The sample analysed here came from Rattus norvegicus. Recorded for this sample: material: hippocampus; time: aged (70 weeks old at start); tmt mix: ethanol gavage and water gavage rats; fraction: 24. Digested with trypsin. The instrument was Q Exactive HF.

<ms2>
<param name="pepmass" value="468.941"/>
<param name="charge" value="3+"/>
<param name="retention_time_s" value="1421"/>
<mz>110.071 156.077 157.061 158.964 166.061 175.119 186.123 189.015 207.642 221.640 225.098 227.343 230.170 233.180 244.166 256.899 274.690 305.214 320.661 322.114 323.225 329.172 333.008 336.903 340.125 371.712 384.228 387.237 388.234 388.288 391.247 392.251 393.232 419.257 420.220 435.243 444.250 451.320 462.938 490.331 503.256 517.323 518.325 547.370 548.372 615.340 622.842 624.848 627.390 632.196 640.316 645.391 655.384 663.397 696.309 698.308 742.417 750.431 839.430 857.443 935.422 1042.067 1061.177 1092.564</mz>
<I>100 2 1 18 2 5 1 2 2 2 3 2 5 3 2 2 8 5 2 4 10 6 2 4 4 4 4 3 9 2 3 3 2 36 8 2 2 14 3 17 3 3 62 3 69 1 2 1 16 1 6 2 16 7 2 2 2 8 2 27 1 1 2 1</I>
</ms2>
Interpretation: (+304.21)-NVHSDPK(+304.21) - 0.99
PTMs: a TMTpro tag on the N-terminus and a TMTpro tag on K7; Formula: C49[13C]14H103N13[15N]4O18; Explained intensity: 77%; Bond coverage: 6 of 6; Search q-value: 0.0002; Protein's organism: Rattus norvegicus
Assigned peaks:
110.07: imm(H)
548.37: y2
518.33: b2
419.26: b1
857.44: b5
490.33: a2
627.39: a3
655.38: b3
451.32: y1
420.22: b5-18^2
750.43: y4
274.69: y2^2
663.40: y3
305.21: cleaved tag
340.13: int HSD
371.71: b4^2
322.11: int HSD-18
225.10: int HS
462.94: prec-18^3
742.42: b4
435.24: y5-18^2
444.25: y5^2
645.39: y3-18
839.43: b5-18